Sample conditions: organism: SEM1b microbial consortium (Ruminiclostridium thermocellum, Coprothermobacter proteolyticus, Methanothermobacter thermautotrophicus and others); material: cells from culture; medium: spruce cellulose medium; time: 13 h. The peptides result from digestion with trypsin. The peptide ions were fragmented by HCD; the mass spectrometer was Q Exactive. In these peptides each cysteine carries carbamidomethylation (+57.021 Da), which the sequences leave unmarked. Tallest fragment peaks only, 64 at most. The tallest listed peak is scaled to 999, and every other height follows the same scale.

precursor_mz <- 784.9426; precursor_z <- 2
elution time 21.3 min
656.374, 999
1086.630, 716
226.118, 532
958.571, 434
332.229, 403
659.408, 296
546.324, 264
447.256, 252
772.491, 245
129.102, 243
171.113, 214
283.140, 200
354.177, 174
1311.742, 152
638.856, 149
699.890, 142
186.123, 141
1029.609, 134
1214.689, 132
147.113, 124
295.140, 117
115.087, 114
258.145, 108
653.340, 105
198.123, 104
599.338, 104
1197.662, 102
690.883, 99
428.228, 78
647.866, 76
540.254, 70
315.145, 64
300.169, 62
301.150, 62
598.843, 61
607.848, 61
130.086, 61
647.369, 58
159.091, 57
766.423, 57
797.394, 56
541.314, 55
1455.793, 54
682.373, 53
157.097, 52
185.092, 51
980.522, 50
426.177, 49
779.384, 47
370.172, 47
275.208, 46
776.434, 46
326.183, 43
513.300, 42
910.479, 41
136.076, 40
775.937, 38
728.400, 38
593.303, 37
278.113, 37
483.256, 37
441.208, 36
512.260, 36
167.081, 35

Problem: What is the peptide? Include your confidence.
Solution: IGSPQGAWIIVDGKK
Confidence in the match: 0.99
Other contenders: none

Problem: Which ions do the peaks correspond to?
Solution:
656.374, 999 [y12++]
1086.630, 716 [y10+]
226.118, 532 [internal PQ]
958.571, 434 [y8+]
332.229, 403 [y3+]
659.408, 296 [y6+]
546.324, 264 [y5+]
447.256, 252 [y4+]
772.491, 245 [y7+]
129.102, 243 [y1-H2O+]
171.113, 214 [b2+]
283.140, 200 [internal PQG]
354.177, 174 [internal PQGA]
1311.742, 152 [y12+]
638.856, 149 [?]
699.890, 142 [y13++]
186.123, 141 [internal GK]
1029.609, 134 [y9+]
1214.689, 132 [y11+]
147.113, 124 [y1+]
295.140, 117 [?]
115.087, 114 [?]
258.145, 108 [b3+]
653.340, 105 [internal PQGAWI]
198.123, 104 [internal PQ-CO]
599.338, 104 [y11-NH3++]
1197.662, 102 [y11-NH3+]
690.883, 99 [y13-H2O++]
428.228, 78 [internal GAWI]
647.866, 76 [y12-NH3++]
540.254, 70 [internal PQGAW]
315.145, 64 [internal GAW]
300.169, 62 [internal WI]
301.150, 62 [internal DGK]
598.843, 61 [y11-H2O++]
607.848, 61 [y11++]
130.086, 61 [y1-NH3+]
647.369, 58 [y12-H2O++]
159.091, 57 [imm(W)]
766.423, 57 [?]
797.394, 56 [b8+]
541.314, 55 [?]
1455.793, 54 [y14+]
682.373, 53 [?]
157.097, 52 [internal SP-CO]
185.092, 51 [internal SP]
980.522, 50 [?]
426.177, 49 [?]
779.384, 47 [b8-H2O+]
370.172, 47 [internal GSPQ]
275.208, 46 [y2+]
776.434, 46 [parent-NH3++]
326.183, 43 [?]
513.300, 42 [?]
910.479, 41 [b9+]
136.076, 40 [?]
775.937, 38 [parent-H2O++]
728.400, 38 [y14++]
593.303, 37 [b7-H2O+]
278.113, 37 [?]
483.256, 37 [b5+]
441.208, 36 [?]
512.260, 36 [?]
167.081, 35 [internal SP-H2O]